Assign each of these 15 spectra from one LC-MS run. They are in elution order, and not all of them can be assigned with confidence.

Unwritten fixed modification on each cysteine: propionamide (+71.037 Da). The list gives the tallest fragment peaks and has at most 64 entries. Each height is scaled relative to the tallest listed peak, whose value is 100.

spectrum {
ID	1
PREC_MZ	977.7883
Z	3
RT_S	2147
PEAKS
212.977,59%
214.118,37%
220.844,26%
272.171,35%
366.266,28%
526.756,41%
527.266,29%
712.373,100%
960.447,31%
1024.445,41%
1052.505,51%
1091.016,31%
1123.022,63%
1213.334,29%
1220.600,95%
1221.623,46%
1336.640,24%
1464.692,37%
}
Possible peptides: {"AAAAAGDASPPQDM(+15.99)PVQDPAPQDPQGSAPR with an M+2 precursor": 0.50}
Annotation: 272.17 -> y(2); 712.37 -> y(7); 1052.51 -> y(10); 526.76 -> y(10)++; 1220.60 -> y(12); 214.12 -> b(3)

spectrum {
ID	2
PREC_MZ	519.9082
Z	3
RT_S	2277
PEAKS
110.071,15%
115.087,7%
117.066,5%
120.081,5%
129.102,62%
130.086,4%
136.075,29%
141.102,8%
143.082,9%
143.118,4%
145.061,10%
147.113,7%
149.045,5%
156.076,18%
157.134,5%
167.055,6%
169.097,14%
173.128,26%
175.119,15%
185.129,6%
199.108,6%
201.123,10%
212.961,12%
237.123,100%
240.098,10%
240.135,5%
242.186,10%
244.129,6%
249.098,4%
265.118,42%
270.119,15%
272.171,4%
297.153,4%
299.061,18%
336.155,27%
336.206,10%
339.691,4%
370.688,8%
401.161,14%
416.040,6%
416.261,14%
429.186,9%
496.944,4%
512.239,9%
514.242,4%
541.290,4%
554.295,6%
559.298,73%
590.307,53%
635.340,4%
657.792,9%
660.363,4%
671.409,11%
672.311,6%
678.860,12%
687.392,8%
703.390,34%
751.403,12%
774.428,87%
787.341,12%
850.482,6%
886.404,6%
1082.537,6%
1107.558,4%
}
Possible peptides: {"SGVYQHVSGEIMGGH": 0.98}
Mods: none
Elemental formula: C66H100N20O22S
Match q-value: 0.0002
Taxon: Bos taurus
Annotation: 156.08 -> y(1); 270.12 -> y(3); 401.16 -> y(4); 514.24 -> y(5); 787.34 -> y(8); 886.40 -> y(9); 512.24 -> y(10)++; 657.79 -> y(12)++; 145.06 -> b(2); 244.13 -> b(3); 672.31 -> b(6); 117.07 -> a(2); 110.07 -> imm(H); 136.08 -> imm(Y)

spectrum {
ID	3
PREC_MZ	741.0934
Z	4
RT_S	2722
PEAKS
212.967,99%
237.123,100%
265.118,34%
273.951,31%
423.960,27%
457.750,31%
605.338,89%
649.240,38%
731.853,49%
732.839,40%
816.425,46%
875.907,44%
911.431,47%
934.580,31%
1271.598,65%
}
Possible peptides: {"TYEDGTISSNAANVEHPSCPPNPAYVR with an M+1 precursor": 0.60}
Annotation: 605.34 -> y(5); 816.43 -> y(7); 1271.60 -> y(11); 875.91 -> y(15)++; 911.43 -> y(16)++; 265.12 -> b(2); 649.24 -> b(6)-H2O; 237.12 -> a(2)

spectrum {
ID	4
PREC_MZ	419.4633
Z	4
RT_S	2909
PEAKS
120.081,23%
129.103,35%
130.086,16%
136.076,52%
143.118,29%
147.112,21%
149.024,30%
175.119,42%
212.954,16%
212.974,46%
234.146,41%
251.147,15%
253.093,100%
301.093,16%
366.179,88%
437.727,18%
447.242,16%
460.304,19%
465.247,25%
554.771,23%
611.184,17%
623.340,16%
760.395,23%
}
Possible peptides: {"DHLVTAYNHLFESK with an M+1 precursor": 0.99}
Mods: none
Elemental formula: C76H112N20O23
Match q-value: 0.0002
Taxon: Bos taurus
Annotation: 147.11 -> y(1); 234.15 -> y(2); 623.34 -> y(5); 760.40 -> y(6); 437.73 -> y(7)++; 554.77 -> y(9)++; 253.09 -> b(2); 366.18 -> b(3); 465.25 -> b(4); 129.10 -> y(1)-H2O; 130.09 -> y(1)-NH3; 447.24 -> b(4)-H2O; 120.08 -> imm(F); 136.08 -> imm(Y)

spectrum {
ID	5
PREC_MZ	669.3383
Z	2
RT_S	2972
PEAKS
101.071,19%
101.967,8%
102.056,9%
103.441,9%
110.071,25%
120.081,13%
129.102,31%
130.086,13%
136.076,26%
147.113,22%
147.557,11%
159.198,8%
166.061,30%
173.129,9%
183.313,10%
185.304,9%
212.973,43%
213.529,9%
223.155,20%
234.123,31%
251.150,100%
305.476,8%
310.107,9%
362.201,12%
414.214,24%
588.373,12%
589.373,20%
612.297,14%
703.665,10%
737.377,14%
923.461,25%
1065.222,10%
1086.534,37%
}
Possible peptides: {"LHYWFVESQK with an M+1 precursor": 0.99}
Mods: none
Elemental formula: C65H89N15O16
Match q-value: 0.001
Annotation: 147.11 -> y(1); 362.20 -> y(3); 737.38 -> y(6); 923.46 -> y(7); 1086.53 -> y(8); 612.30 -> y(9)++; 251.15 -> b(2); 414.21 -> b(3); 129.10 -> y(1)-H2O; 130.09 -> y(1)-NH3; 223.16 -> a(2); 101.07 -> imm(Q); 102.06 -> imm(E); 110.07 -> imm(H); 120.08 -> imm(F); 136.08 -> imm(Y)

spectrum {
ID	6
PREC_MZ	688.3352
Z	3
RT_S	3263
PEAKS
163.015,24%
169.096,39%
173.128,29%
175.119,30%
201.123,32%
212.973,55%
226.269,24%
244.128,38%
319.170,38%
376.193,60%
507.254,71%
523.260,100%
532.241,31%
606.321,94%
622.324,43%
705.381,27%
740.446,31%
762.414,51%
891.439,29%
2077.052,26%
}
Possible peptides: {"GDSGGPLVCGSVAEGVVTSGSR with an M+1 precursor": 0.90}
Mods: only the fixed ones
Elemental formula: C83H140N26O33S
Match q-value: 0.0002
Taxon: Bos taurus
Annotation: 175.12 -> y(1); 319.17 -> y(3); 507.25 -> y(5); 606.32 -> y(6); 705.38 -> y(7); 762.41 -> y(8); 891.44 -> y(9); 244.13 -> int(GSV)

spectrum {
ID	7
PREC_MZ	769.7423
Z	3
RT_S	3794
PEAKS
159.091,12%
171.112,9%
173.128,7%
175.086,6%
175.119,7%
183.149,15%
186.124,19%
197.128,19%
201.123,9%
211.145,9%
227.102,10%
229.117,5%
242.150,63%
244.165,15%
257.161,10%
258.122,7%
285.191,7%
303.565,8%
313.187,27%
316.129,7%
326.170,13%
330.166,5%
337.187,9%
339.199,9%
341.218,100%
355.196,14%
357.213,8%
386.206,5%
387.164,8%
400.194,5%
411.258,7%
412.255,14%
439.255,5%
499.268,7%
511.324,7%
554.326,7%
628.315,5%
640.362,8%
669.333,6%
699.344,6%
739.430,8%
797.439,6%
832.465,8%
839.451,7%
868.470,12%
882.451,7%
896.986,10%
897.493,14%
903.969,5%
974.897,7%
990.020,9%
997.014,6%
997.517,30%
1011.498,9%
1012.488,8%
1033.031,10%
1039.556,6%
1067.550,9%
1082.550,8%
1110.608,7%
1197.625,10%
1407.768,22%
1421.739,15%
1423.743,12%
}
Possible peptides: {"AAVAW(+15.99)EAGKPLSIEEVEVAPPK": 0.65}
Annotation: 244.17 -> y(2); 341.22 -> y(3); 171.11 -> y(3)++; 412.26 -> y(4); 511.32 -> y(5); 640.36 -> y(6); 739.43 -> y(7); 868.47 -> y(8); 1407.77 -> y(13); 832.47 -> y(16)++; 896.99 -> y(17)++; 242.15 -> b(3); 313.19 -> b(4); 997.52 -> b(10); 1197.63 -> b(12); 882.45 -> b(9)-H2O; 1421.74 -> b(14)-H2O; 285.19 -> a(4); 173.13 -> int(LS-CO); 183.15 -> int(PL-CO); 186.12 -> int(GK); 201.12 -> int(LS); 211.15 -> int(PL); 229.12 -> int(EV); 257.16 -> int(AGK); 330.17 -> int(SIE); 411.26 -> int(PLSI); 159.09 -> imm(W); 897.49 -> y(17)++ 13C

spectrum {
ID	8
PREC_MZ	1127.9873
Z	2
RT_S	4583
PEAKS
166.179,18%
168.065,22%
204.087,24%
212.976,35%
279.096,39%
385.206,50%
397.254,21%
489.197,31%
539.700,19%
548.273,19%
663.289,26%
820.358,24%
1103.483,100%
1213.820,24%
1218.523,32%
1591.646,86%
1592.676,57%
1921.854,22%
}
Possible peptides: {"YDLGVDPEFDPADDLDGGTDK with an M+1 precursor": 0.90}
Mods: none
Elemental formula: C97H140N22O40
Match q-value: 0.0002
Taxon: Bos taurus
Annotation: 820.36 -> y(8); 1103.48 -> y(11); 1218.52 -> y(12); 1591.65 -> y(15); 279.10 -> b(2); 548.27 -> b(5); 663.29 -> b(6); 385.21 -> int(DLGV); 489.20 -> int(DPEF)

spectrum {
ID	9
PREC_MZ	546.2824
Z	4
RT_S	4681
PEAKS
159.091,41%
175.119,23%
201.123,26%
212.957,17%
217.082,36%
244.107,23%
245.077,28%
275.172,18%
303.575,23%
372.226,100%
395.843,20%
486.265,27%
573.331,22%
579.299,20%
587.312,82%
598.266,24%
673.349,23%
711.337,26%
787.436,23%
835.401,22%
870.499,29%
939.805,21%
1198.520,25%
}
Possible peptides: {"DEGWLAEHM(+15.99)LILGITNPAGK with an M+1 precursor": 0.65, "DEGW(+15.99)LAEHMLILGITNPAGK with an M+1 precursor": 0.20, "DEGWLAEH(+15.99)MLILGITNPAGK with an M+1 precursor": 0.05}
Same sequence; the site is what is uncertain.
Taxon: Bos taurus
Annotation for the leading candidate: 275.17 -> y(3); 372.23 -> y(4); 486.27 -> y(5); 587.31 -> y(6); 870.50 -> y(9); 245.08 -> b(2); 1198.52 -> b(10); 217.08 -> a(2); 244.11 -> int(GW); 159.09 -> imm(W)

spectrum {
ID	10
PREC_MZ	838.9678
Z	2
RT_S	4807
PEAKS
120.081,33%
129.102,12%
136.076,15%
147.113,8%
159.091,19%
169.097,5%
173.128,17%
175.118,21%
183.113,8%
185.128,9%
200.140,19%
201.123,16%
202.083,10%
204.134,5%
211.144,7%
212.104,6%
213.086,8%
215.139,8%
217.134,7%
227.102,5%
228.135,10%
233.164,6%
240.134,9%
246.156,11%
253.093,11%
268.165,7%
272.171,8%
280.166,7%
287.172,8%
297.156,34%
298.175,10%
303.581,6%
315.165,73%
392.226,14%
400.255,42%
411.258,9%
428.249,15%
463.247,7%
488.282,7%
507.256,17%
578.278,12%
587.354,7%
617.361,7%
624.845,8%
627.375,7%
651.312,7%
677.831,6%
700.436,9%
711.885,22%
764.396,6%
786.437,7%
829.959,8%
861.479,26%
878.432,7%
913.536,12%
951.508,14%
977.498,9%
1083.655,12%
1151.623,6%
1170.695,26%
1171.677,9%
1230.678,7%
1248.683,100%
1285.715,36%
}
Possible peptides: {"(+27.99)-LLHDSGLNVIVLEAR": 0.80}
Annotation: 175.12 -> y(1); 246.16 -> y(2); 488.28 -> y(4); 587.35 -> y(5); 700.44 -> y(6); 400.26 -> y(7)++; 913.54 -> y(8); 1083.66 -> y(10); 1170.70 -> y(11); 1285.72 -> y(12); 711.89 -> y(13)++; 392.23 -> b(3); 507.26 -> b(4); 651.31 -> b(6); 764.40 -> b(7); 878.43 -> b(8); 977.50 -> b(9); 829.96 -> p-H2O++

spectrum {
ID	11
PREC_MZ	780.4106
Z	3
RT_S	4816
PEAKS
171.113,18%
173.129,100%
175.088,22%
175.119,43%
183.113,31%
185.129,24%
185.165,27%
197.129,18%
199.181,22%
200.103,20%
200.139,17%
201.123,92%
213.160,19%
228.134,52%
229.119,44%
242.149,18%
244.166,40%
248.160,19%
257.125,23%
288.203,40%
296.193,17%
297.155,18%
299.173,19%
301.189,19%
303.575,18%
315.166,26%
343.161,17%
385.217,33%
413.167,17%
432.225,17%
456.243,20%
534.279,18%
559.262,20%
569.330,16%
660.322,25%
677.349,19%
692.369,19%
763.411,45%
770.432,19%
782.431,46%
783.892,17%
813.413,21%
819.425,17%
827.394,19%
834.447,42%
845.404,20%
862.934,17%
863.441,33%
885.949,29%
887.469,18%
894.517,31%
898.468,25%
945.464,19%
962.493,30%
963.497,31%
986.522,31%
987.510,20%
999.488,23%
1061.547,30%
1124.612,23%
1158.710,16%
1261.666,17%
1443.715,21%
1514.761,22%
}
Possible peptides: {"LDLNLGAQATW(+31.99)TELPWLHTK": 0.85}
Mods: dioxidation on W11
Elemental formula: C107H163N27O32
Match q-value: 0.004
Taxon: Bos taurus
Annotation: 248.16 -> y(2); 385.22 -> y(3); 894.52 -> y(7); 1124.61 -> y(9); 1443.72 -> y(11); 1514.76 -> y(12); 885.95 -> y(15)++; 999.49 -> y(17)++; 229.12 -> b(2); 456.24 -> b(4); 569.33 -> b(5); 763.41 -> y(6)-H2O; 813.41 -> y(13)-NH3++; 201.12 -> a(2); 242.15 -> int(LGA); 257.13 -> int(GAQ); 343.16 -> int(DLN); 534.28 -> int(PWLH)

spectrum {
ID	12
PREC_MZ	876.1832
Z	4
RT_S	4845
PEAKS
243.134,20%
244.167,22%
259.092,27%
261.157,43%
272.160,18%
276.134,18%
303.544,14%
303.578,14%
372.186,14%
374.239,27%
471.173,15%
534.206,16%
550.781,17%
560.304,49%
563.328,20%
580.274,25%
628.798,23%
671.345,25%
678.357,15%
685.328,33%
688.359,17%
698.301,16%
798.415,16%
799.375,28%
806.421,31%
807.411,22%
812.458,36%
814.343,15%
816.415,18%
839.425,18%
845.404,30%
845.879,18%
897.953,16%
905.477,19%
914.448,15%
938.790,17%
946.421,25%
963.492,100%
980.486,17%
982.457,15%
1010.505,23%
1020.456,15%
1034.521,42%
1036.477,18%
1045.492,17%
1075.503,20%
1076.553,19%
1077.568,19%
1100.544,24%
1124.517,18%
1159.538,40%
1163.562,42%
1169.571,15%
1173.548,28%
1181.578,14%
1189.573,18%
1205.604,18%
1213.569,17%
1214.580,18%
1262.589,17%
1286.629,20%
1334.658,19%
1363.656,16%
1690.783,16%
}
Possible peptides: {"DSENKGPAFVNPLILESPEEEELFQQGELNK with an M+1 precursor": 0.99}
Mods: none
Elemental formula: C154H238N38O55
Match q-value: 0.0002
Taxon: Bos taurus
Annotation: 261.16 -> y(2); 374.24 -> y(3); 560.30 -> y(5); 688.36 -> y(6); 816.42 -> y(7); 963.49 -> y(8); 1076.55 -> y(9); 1205.60 -> y(10); 1334.66 -> y(11); 845.40 -> y(14)++; 946.42 -> b(9); 1045.49 -> b(10); 1159.54 -> b(11); 580.27 -> b(11)++; 628.80 -> b(12)++; 685.33 -> b(13)++; 798.42 -> b(15)++; 671.35 -> y(6)-NH3; 897.95 -> b(17)-NH3++; 1010.51 -> b(19)-H2O++; 1075.50 -> b(20)-NH3++; 243.13 -> int(LE); 259.09 -> int(EE); 276.13 -> int(FQ); 372.19 -> int(ENK)

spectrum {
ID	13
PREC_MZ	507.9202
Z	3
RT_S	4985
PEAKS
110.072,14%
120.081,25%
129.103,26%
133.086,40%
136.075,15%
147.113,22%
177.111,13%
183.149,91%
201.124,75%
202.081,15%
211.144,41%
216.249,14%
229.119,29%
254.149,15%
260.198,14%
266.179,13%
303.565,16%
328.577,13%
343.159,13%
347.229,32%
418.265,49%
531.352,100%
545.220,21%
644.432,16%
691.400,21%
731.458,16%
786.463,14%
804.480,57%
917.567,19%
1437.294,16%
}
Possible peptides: {"N(+0.98)LNSDMDSILASLK": 0.95}
Mods: deamidation on N1
Elemental formula: C63H108N16O25S
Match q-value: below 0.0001
Annotation: 147.11 -> y(1); 260.20 -> y(2); 347.23 -> y(3); 418.27 -> y(4); 531.35 -> y(5); 266.18 -> y(5)++; 644.43 -> y(6); 731.46 -> y(7); 229.12 -> b(2); 343.16 -> b(3); 545.22 -> b(5); 129.10 -> y(1)-H2O; 201.12 -> a(2); 202.08 -> int(NS)

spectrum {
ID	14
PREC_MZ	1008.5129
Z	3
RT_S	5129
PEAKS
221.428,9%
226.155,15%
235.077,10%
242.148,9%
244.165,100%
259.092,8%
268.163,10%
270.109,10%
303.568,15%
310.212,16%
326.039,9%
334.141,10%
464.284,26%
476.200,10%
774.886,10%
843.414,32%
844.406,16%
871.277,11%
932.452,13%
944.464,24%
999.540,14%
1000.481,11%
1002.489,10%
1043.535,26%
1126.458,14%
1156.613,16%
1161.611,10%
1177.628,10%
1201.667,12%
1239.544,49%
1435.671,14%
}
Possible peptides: {"M(+15.99)SVSMTMN(+0.98)GAVIPVLATFIVTGEEQGVPK": 0.65, "MSVSM(+15.99)TMN(+0.98)GAVIPVLATFIVTGEEQGVPK": 0.10, "MSVSMTM(+15.99)N(+0.98)GAVIPVLATFIVTGEEQGVPK": 0.05}
Same sequence; the site is what is uncertain.
Annotation for the leading candidate: 244.17 -> y(2); 843.41 -> y(8); 944.46 -> y(9); 1043.54 -> y(10); 1156.61 -> y(11); 235.08 -> b(2); 334.14 -> b(3); 1126.46 -> b(11); 1239.54 -> b(12); 1435.67 -> b(14); 226.16 -> y(2)-H2O; 1177.63 -> y(23)-NH3++; 1002.49 -> p-H2O+++; 259.09 -> int(EE); 310.21 -> int(VIP)

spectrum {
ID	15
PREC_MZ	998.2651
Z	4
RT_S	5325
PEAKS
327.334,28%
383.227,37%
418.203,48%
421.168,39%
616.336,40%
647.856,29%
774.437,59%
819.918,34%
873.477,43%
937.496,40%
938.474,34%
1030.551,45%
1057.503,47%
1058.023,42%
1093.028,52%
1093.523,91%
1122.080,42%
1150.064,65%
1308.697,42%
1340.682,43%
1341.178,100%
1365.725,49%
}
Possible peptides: {"LTAFELVYEQIPATLIADSMAAAAMAHQGVSAVVVGADR with an M+3 precursor": 0.85}
Mods: none
Elemental formula: C176H284N46O55S2
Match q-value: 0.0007
Taxon: Bos taurus
Annotation: 418.20 -> y(4); 616.34 -> y(6); 873.48 -> y(9); 647.86 -> y(13)++; 1365.73 -> y(14); 819.92 -> y(17)++; 1057.50 -> y(22)++; 1093.03 -> y(23)++; 1340.68 -> y(28)++; 774.44 -> b(7); 937.50 -> b(8); 383.23 -> int(IPAT); 421.17 -> int(YEQ); 1093.52 -> y(23)++ 13C; 1341.18 -> y(28)++ 13C

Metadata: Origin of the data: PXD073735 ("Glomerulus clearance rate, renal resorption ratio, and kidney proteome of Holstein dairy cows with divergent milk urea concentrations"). The sample originates from Bos taurus. Experimental condition: strain: German Holstein; material: kidney cortex and medulla; medium: total mixed ration, 15% crude protein. Proteolytic enzyme: trypsin. MS used: Q Exactive HF.